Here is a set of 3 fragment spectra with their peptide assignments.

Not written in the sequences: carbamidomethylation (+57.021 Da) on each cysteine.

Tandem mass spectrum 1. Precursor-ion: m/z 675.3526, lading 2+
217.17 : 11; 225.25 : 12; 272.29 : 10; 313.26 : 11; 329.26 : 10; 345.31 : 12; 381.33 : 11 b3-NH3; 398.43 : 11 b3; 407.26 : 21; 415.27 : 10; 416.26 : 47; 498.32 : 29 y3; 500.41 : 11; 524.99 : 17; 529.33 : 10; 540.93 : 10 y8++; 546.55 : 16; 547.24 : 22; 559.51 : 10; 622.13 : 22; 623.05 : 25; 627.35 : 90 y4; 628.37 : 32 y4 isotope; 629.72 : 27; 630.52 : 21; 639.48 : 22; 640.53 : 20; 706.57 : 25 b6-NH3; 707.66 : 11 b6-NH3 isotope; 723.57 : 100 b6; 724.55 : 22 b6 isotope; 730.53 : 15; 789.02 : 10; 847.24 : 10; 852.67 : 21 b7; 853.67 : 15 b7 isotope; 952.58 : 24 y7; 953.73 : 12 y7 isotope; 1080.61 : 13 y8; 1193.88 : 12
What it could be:
#1 RLKPIDEYCR 0.99
Elemental formula: C58H96N18O17S
Theoretical neutral mass: 1348.6922 Da
Precursor mass error: -1.1 ppm
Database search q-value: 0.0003
Protein's organism: Homo sapiens
Measured neutral mass: 1348.691 Da

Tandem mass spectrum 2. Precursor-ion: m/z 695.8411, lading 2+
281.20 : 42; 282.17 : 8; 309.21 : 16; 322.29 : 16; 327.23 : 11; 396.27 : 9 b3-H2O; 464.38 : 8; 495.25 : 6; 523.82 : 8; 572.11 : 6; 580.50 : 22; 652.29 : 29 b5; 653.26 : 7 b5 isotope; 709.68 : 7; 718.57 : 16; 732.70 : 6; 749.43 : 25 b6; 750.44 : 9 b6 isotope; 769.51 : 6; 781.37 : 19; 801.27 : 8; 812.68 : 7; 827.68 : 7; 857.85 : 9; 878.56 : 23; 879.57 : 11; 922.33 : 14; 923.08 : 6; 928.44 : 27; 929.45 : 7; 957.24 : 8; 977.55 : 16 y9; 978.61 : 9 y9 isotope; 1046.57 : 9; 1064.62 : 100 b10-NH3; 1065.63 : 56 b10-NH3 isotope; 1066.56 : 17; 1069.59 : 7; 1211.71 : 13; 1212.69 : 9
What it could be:
#1 WVQTHPSSASYK 0.90
Elemental formula: C63H91N17O19
Theoretical neutral mass: 1389.6677 Da
Precursor mass error: -0.0 ppm
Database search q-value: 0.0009
Measured neutral mass: 1389.668 Da

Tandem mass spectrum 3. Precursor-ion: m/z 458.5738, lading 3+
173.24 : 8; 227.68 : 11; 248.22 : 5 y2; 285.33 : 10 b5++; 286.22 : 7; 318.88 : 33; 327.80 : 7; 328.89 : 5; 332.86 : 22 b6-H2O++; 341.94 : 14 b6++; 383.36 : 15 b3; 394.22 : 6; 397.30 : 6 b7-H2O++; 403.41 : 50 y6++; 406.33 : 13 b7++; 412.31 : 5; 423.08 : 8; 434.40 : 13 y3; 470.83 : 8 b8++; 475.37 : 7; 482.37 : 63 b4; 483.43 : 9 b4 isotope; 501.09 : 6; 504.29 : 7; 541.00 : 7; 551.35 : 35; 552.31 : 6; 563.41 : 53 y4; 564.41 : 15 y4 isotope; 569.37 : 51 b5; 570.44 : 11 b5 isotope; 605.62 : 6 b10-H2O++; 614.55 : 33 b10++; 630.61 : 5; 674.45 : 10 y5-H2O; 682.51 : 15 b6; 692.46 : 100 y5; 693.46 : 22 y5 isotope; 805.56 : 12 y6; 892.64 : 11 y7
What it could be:
#1 REPVSLEEWTK 0.99
Elemental formula: C61H96N16O20
Theoretical neutral mass: 1372.6987 Da
Precursor mass error: +0.6 ppm
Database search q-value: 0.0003
Protein's organism: Homo sapiens
Measured neutral mass: 1372.700 Da

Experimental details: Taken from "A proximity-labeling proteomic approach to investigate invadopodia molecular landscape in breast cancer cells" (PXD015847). In terms of species, the sample is from Homo sapiens. Digestion of the proteins employed trypsin. For these measurements the instrument was LTQ Orbitrap Velos. Low-resolution MS/MS; allow 0.5 m/z on fragment masses.